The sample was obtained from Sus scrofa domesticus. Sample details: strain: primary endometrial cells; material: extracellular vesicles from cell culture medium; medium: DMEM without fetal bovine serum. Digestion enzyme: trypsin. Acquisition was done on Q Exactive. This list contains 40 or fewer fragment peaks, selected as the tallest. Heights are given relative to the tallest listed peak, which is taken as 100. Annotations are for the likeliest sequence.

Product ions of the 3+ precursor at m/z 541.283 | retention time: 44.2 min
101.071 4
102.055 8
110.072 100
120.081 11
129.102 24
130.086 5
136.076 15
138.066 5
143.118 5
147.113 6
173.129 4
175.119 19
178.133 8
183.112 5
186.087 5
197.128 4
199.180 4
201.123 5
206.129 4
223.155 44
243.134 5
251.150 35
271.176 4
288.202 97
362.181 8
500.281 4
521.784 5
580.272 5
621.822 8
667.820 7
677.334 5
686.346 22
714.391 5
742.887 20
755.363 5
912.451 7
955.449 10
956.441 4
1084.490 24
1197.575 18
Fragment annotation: 102.06 = Imm-E, 110.07 = Imm-H, 175.12 = y1+, 223.16 = a2+, 243.13 = LE internal, 251.15 = b2+, 271.18 = y2-NH3+, 288.20 = y2+, 362.18 = b3-H2O+, 500.28 = y4+, 521.78 = y9++, 580.27 = b5+, 621.82 = y11++, 667.82 = b12++, 677.33 = y12-H2O++, 686.35 = y12++, 742.89 = y13++, 912.45 = y8-NH3+
Possible sequences: {"HLEAELGSERPDLR": "almost certain, 99%"}
Modified residues: none | Molecular formula: C68H112N22O24 | Calculated mass: 1620.8220 Da | Backbone bonds with an ion: 7 of 13